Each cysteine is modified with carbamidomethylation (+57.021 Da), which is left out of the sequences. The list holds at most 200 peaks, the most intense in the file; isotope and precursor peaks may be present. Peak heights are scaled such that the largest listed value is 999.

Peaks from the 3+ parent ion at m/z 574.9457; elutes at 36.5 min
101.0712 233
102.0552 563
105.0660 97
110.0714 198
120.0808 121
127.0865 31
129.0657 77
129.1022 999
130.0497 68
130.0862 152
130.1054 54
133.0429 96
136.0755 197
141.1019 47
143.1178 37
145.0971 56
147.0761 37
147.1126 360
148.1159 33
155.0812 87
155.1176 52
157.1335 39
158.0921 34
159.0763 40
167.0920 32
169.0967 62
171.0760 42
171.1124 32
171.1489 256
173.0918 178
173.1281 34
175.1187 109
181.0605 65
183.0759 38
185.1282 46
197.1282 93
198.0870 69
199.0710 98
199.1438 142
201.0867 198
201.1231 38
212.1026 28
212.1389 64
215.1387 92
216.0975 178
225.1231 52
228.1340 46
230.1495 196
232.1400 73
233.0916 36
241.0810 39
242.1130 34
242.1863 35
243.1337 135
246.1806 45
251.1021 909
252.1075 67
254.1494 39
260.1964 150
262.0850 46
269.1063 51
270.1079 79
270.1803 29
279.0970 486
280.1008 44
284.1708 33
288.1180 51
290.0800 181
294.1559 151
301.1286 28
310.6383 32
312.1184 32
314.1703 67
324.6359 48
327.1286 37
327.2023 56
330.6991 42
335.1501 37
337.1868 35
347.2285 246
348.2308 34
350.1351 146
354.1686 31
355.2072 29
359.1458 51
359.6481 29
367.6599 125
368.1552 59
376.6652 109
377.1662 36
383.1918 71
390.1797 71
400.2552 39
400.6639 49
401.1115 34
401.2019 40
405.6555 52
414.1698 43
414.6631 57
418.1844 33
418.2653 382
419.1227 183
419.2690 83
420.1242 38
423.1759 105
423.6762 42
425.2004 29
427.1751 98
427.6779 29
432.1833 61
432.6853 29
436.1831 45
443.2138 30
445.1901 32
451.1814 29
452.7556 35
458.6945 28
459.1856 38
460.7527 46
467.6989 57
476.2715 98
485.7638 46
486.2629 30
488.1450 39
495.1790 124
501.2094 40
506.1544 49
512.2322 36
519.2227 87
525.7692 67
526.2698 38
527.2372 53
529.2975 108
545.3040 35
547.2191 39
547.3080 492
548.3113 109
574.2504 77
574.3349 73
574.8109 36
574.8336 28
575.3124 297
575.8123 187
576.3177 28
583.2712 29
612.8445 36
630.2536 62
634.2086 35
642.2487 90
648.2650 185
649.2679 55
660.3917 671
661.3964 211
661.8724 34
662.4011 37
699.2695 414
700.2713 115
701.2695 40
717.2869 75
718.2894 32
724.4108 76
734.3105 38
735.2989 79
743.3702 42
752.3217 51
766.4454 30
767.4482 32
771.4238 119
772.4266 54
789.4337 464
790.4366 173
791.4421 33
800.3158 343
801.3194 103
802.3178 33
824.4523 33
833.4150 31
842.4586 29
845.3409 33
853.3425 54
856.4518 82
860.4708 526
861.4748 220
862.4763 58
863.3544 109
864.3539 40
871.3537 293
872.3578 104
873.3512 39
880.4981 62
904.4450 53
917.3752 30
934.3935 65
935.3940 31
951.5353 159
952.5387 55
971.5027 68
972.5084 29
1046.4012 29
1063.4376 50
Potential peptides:
1. TKCEESQAELEASLK [99%]
Chemical formula: C70H119N19O29S
Theoretical neutral mass: 1721.8142 Da
Backbone bonds with an ion: 13 of 14
Taxon: Homo sapiens
Residues the ladder does not order: T1-K2
Peaks accounted for: immonium Q at 101.07; immonium E at 102.06; y1-H2O at 129.10; y1-NH3 at 130.09; y1-H2O M+1 at 130.11; immonium C(cam) at 133.04; y1 at 147.11; y1 M+1 at 148.12; y4-NH3++ at 201.12; b2-H2O at 212.14; b2 at 230.15; y2-H2O at 242.19; y2 at 260.20; internal EAS-H2O at 270.11; internal EAS at 288.12; internal AEL at 314.17; b5++ at 324.64; y6++ at 330.70; y3 at 347.23; y3 M+1 at 348.23; b6-H2O++ at 359.15; b6-H2O++ M+1 at 359.65; b6++ at 368.16; b3 at 390.18; y4-H2O at 400.26; internal CEE-H2O at 401.11; internal LEAS at 401.20; y4 at 418.27; internal CEE at 419.12; y4 M+1 at 419.27; internal CEE M+1 at 420.12; b7-H2O++ at 423.18; b7-H2O++ M+1 at 423.68; b7++ at 432.18; b7++ M+1 at 432.69; internal AELE at 443.21; b8-H2O++ at 458.69; b8-NH3++ at 459.19; b8++ at 467.70; y9-H2O++ at 485.76; y9-H2O++ M+1 at 486.26; b4-H2O at 501.21; internal CEES at 506.15; b4 at 519.22; y5-H2O at 529.30; internal KCEE at 547.22; y5 at 547.31; y5 M+1 at 548.31; b5-H2O at 630.25; b5 at 648.27; b5 M+1 at 649.27; y6 at 660.39; y6 M+1 at 661.40; y6 M+2 at 662.40; b6-H2O at 717.29; b6-H2O M+1 at 718.29; b6 at 735.30; y7-H2O at 771.42; y7-H2O M+1 at 772.43; y7 at 789.43; y7 M+1 at 790.44; y7 M+2 at 791.44; y8-H2O at 842.46; b7-H2O at 845.34; y8 at 860.47; y8 M+1 at 861.47; y8 M+2 at 862.48; b7 at 863.35; b7 M+1 at 864.35; b8 at 934.39; b8 M+1 at 935.39; y9-NH3 at 971.50; y9-NH3 M+1 at 972.51; b9-NH3 at 1046.40; b9 at 1063.44

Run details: Organism(s): Homo sapiens. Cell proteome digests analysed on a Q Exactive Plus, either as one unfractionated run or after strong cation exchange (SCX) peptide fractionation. Conditions of this sample: method: strong cation exchange fractionation; extract: strong cation exchange peptide fraction; fraction: SCX fraction X. Peptides were generated by digestion with trypsin. The peptide ions were fragmented by HCD.